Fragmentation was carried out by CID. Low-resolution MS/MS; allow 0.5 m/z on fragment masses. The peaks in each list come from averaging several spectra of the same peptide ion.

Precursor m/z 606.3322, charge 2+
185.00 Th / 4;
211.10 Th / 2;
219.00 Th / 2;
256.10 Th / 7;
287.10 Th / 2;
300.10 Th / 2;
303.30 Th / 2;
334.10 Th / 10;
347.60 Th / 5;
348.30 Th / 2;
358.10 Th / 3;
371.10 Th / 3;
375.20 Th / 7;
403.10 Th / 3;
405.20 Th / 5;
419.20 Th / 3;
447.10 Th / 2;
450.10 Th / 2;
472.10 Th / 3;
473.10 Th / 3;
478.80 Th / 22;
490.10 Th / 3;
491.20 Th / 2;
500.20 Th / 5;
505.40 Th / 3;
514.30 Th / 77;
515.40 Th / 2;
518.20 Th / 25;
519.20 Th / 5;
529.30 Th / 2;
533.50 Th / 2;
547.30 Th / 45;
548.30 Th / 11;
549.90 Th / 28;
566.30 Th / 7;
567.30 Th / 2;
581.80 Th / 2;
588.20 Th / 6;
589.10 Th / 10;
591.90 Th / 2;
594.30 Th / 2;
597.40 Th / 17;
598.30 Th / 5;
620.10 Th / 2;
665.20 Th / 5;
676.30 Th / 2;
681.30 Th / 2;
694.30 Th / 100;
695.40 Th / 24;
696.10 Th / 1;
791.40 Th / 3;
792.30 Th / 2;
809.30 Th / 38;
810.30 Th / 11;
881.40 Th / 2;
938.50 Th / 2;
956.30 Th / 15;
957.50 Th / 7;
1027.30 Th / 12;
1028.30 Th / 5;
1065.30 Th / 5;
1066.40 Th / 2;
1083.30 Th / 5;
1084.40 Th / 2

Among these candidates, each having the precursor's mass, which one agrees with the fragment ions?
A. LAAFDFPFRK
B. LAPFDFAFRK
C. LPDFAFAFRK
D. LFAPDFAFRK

A, that is, LAAFDFPFRK. Count of matched b and y ions: 19 for A, 8 for B, 7 for C and 5 for D.

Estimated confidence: confident, 99%
Fragment ions: 694.30 y5, 514.30 y8++, 547.30 y4, 809.30 y6, 549.90 y9++, 518.20 b5, 695.40 y5 isotope, 478.80 y7++, 597.40 precursor-H2O++, 956.30 y7, 1027.30 y8, 548.30 y4 isotope, 810.30 y6 isotope, 375.20 a4, 256.10 b3, 1028.30 y8 isotope, 665.20 b6, 500.20 b5-H2O, 405.20 y6++, 347.60 y5++, 519.20 b5 isotope, 1065.30 b9, 185.00 b2, 403.10 b4, 791.40 y6-H2O, 529.30 y4-H2O, 1066.40 b9 isotope